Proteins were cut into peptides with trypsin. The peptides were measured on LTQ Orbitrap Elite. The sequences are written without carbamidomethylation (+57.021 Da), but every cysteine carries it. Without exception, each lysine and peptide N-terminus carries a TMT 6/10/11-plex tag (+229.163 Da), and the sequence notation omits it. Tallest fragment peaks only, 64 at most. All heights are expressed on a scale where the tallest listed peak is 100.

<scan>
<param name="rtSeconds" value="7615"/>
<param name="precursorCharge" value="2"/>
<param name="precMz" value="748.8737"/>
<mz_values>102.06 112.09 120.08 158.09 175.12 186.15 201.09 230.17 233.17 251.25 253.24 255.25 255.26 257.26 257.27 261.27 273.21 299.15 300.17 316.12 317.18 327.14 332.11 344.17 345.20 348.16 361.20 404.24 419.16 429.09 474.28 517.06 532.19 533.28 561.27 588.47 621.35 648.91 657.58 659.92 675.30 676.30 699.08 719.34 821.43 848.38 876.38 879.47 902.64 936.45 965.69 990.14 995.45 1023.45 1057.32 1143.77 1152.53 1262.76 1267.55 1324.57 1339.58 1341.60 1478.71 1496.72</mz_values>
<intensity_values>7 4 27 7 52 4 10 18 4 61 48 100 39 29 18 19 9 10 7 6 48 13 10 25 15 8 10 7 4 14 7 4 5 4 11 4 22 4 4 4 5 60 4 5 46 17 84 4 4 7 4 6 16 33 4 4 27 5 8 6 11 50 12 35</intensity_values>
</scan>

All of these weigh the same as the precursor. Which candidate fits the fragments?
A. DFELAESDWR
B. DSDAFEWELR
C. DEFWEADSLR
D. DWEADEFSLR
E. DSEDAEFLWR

E, peptide DSEDAEFLWR.

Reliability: 0.90
Explained peaks: 102.06 [immonium E], 112.09 [immonium R-NH3], 120.08 [immonium F], 158.09 [y1-NH3], 175.12 [y1], 230.17 [intact tag], 316.12 [internal EDA], 332.11 [internal SED], 344.17 [y2-NH3], 345.20 [b1], 348.16 [internal AEF], 361.20 [y2], 404.24 [a2], 474.28 [y3], 533.28 [a3], 561.27 [b3], 621.35 [y4], 676.30 [b4], 821.43 [y6], 848.38 [a6], 876.38 [b6], 936.45 [y7], 995.45 [a7], 1023.45 [b7], 1152.53 [y9], 1496.72 [precursor]